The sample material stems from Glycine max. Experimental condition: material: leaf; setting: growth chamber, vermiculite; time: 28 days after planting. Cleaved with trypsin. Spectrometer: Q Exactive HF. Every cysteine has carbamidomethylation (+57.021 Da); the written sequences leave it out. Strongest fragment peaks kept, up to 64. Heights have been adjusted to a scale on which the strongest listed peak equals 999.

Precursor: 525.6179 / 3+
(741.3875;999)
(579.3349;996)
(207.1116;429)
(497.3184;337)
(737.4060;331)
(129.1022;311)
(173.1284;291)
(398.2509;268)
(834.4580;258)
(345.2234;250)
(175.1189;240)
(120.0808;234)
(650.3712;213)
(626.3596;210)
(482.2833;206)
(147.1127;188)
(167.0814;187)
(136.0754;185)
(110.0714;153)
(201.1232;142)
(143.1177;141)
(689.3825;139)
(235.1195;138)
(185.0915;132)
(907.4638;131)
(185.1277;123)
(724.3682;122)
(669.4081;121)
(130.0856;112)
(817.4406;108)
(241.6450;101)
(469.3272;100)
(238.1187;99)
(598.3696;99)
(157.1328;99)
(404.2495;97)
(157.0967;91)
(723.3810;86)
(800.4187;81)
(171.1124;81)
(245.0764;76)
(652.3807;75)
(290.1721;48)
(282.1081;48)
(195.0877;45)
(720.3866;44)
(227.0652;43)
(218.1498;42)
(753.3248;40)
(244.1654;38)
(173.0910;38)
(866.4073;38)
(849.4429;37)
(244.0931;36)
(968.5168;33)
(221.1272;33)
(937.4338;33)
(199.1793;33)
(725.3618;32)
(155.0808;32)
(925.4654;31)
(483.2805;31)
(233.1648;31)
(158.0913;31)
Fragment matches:
110.0714	imm. H
143.1177	internal-GL-CO
157.0967	internal-PS-CO
157.1328	internal-LA-CO
158.0913	y1-NH3
167.0814	internal-PS-H2O
171.1124	internal-GL
175.1189	y1
185.0915	internal-PS
185.1277	internal-LA
195.0877	internal-HG
227.0652	internal-ED-H2O
235.1195	internal-PH
241.6450	y4++
245.0764	internal-ED
290.1721	y5++
345.2234	y3
398.2509	b4
469.3272	a5
482.2833	y4
497.3184	b5
579.3349	y5
598.3696	a6
626.3596	b6
650.3712	y6
723.3810	b7-H2O
724.3682	b7-NH3
737.4060	y7
741.3875	b7
834.4580	y8
907.4638	b9-H2O
925.4654	b9
Best match: RGLAVEDPSAPHGLR
Probability: 99%
Not ruled out: n/a
Formula: C67H111N23O21 | Precursor mass error: -0.4 ppm | Share of listed intensity explained: 66% | Bonds covered: 10 of 14 | Protein match: Lipoxygenase (VLXC, A0A0R0IYE6) | Species: Glycine max | Measured neutral mass: 1573.832 Da | Stretches of unproven order: R1-A4, G13-L14